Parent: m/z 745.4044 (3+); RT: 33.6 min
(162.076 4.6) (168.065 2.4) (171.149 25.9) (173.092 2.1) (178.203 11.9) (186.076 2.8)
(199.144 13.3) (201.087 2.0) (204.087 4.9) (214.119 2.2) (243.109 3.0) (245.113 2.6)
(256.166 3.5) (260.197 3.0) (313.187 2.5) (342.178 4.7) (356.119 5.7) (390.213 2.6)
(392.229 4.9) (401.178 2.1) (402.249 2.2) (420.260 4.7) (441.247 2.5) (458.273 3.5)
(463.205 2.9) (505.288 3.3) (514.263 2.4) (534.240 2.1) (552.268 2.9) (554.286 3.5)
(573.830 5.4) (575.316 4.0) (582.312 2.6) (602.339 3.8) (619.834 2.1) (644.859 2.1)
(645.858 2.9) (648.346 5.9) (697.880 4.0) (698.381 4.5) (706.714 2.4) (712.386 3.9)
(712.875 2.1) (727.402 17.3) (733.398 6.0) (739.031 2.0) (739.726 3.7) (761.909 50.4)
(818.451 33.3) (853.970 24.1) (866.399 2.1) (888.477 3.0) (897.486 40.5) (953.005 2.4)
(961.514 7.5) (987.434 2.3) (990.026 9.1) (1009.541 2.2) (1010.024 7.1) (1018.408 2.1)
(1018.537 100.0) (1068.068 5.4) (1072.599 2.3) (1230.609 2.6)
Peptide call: VVGGQSAIGAVGNQRPIGDRPVS [high]
Modified residues: none
Elemental formula: C94H160N32O31
Theoretical neutral mass: 2233.1927 Da
Precursor mass error: -0.6 ppm
Source protein: GBF-interacting protein 1 N-terminal domain-containing protein (LOC112286695, A0A2K1K2L4)
Observed mass: 2233.191 Da
Order not fixed by the main ion series: A10-V11, N13-R15, P16-D19, R20-S23
Assignments: a2 171.149 | b2 199.144 | internal-VGG 214.119 | internal-NQ 243.109 | b3 256.166 | b4 313.187 | internal-VGGQ 342.178 | b5 441.247 | y4 458.273 | y11^2+ 619.834 | y12^2+ 648.346 | b15^2+ 697.880 | b15^2+ isotope 698.381 | y22^3+ 712.386 | y14^2+ 733.398 | precursor-17^3+ 739.726 | y15^2+ 761.909 | y16^2+ 818.451 | y17^2+ 853.970 | y18-18^2+ 888.477 | y18^2+ 897.486 | y19-17^2+ 953.005 | y19^2+ 961.514 | y20^2+ 990.026 | y21-17^2+ 1010.024 | y21^2+ 1018.537 | y22^2+ 1068.068

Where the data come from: Species sampled: Physcomitrium patens. Peptidomic mass spectrometry of the moss Physcomitrella patens was used to validate translation of small open reading frames predicted in long non-coding RNAs. Conditions of this sample: material: gametophore; extract: endogenous peptides. The peptides were analyzed without enzymatic digestion. Recorded with HCD fragmentation (instrument: Q Exactive HF).